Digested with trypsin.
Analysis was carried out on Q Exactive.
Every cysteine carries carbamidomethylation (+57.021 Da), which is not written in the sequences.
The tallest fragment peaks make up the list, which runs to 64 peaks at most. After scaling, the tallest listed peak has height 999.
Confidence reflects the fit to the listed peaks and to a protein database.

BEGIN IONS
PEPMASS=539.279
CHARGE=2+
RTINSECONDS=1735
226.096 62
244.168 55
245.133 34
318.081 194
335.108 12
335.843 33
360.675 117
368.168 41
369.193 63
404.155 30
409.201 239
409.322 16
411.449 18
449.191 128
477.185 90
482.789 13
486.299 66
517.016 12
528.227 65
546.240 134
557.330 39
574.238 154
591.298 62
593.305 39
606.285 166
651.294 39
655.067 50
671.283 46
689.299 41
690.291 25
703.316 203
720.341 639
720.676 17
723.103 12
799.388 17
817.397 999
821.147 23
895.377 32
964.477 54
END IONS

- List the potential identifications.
    FLPESEEVK | 98%

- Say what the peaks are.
  360.675 y6++
409.201 y7++
591.298 y5
720.341 y6
799.388 y7-H2O
817.397 y7

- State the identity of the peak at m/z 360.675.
  The peak at m/z 360.675 comes from y6++, that is, the last 6 residues (ESEEVK), charge 2+.

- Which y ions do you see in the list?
  y5, y6 and y7.

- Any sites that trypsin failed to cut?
  None were missed.